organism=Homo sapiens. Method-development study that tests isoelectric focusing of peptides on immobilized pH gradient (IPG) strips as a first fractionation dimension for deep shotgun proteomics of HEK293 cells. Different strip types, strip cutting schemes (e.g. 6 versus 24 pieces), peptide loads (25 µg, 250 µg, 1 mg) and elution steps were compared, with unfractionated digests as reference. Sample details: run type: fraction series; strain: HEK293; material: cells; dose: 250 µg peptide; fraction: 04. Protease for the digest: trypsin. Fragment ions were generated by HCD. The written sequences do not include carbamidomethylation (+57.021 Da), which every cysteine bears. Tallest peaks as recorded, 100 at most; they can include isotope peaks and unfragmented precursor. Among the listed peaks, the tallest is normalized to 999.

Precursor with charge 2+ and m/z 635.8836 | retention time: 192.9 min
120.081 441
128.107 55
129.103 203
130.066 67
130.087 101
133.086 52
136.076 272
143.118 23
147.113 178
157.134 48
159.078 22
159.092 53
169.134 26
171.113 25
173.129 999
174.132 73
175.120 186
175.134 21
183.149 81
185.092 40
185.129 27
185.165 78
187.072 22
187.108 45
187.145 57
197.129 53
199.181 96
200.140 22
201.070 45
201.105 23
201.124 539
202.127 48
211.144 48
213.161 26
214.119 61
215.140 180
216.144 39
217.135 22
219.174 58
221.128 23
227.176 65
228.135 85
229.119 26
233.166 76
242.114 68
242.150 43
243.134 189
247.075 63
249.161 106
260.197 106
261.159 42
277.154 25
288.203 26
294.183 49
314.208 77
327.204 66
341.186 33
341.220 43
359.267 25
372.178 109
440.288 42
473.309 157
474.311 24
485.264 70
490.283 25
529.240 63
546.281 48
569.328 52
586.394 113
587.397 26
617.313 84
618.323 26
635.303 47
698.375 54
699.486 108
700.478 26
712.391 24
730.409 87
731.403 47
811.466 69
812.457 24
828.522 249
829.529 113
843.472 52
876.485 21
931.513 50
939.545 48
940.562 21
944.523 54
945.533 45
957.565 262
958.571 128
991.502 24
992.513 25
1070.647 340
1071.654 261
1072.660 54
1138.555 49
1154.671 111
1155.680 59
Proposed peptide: TVLQ[+0.9840]ELINVLK
Reliability: 0.99
Next best: none
Modifications: deamidation on Q4 | Elemental formula: C58H103N13O18 | Calculated monoisotopic mass: 1269.7544 Da | Precursor error: -1.4 ppm | Share of listed intensity explained: 60% | Source protein: Kinesin-like protein KIF11 (KIF11, P52732) | Location: 619-629 | Taxon: Homo sapiens | Observed mass: 1269.753 Da | Order taken from the database: T1-V2
Matched peaks: 129.103 [y(1)-H2O] | 130.087 [y(1)-NH3] | 147.113 [y(1)] | 173.129 [a(2)] | 174.132 [a(2) isotope] | 175.134 [a(2) 2nd isotope] | 185.165 [VL-CO internal] | 199.181 [LI-CO internal] | 200.140 [IN-CO internal] | 201.124 [b(2)] | 202.127 [b(2) isotope] | 213.161 [VL internal] | 214.119 [NV internal] | 215.140 [LQ[+0.9840]-CO internal] | 216.144 [LQ[+0.9840]-CO internal isotope] | 227.176 [LI internal] | 228.135 [IN internal] | 243.134 [LQ[+0.9840] internal] | 260.197 [y(2)] | 314.208 [b(3)] | 327.204 [INV internal] | 341.220 [LIN internal] | 359.267 [y(3)] | 372.178 [LQ[+0.9840]E internal] | 440.288 [LINV internal] | 473.309 [y(4)] | 474.311 [y(4) isotope] | 485.264 [LQ[+0.9840]EL internal] | 586.394 [y(5)] | 587.397 [y(5) isotope] | 699.486 [y(6)] | 828.522 [y(7)] | 829.529 [y(7) isotope] | 957.565 [y(8)] | 958.571 [y(8) isotope] | 1070.647 [y(9)] | 1071.654 [y(9) isotope] | 1072.660 [y(9) 2nd isotope]